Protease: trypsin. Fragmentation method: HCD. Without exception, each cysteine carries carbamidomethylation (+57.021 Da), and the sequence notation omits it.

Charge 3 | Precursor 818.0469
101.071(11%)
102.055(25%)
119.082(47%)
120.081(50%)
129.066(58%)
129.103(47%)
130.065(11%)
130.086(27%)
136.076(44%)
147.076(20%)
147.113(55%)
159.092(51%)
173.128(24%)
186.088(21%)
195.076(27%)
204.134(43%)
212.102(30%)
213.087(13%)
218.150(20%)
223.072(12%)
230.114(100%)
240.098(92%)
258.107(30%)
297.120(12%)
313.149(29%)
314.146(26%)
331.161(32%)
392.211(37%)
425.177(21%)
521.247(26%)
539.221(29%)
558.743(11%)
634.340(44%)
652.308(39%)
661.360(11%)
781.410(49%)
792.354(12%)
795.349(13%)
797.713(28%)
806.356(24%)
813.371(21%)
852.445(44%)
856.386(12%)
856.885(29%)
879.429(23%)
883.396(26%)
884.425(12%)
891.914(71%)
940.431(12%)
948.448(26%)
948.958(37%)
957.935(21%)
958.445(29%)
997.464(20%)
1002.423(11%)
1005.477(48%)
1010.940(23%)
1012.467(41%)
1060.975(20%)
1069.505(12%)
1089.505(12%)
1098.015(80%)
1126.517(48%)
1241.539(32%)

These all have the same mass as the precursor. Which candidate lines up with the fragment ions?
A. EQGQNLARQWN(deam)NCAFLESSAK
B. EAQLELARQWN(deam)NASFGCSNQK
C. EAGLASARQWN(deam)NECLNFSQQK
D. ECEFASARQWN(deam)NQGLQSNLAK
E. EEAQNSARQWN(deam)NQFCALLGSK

A. Counting the matched b and y ions gives 17 for A, 3 for B, 5 for C, 2 for D and 1 for E.

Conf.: strong, 85%
Close rivals: EQGQNLARQWNN(deam)CAFLESSAK (very weak, 5%)
Fragment assignments, taking the likeliest candidate:
* 101.071 = immonium Q
* 102.055 = a1
* 120.081 = immonium F
* 129.103 = y1-H2O
* 130.086 = y1-NH3
* 147.113 = y1
* 159.092 = immonium W
* 186.088 = QG internal
* 218.150 = y2
* 230.114 = a2
* 240.098 = b2-H2O
* 258.107 = b2
* 297.120 = b3-H2O
* 314.146 = QGQ internal
* 392.211 = y4
* 425.177 = b4-H2O
* 521.247 = y5
* 539.221 = b5-H2O
* 634.340 = y6
* 652.308 = b6-H2O
* 781.410 = y7
* 852.445 = y8
* 856.386 = y14 2+
* 879.429 = b8-H2O
* 883.396 = y15-NH3 2+
* 891.914 = y15 2+
* 948.448 = y16 2+
* 948.958 = y16 2+ iso1
* 957.935 = b16-NH3 2+
* 958.445 = b16-NH3 2+ iso1
* 1005.477 = y17 2+
* 1012.467 = y9
* 1060.975 = y18-NH3 2+
* 1069.505 = y18 2+
* 1089.505 = y19-NH3 2+
* 1098.015 = y19 2+
* 1126.517 = y10
* 1241.539 = y11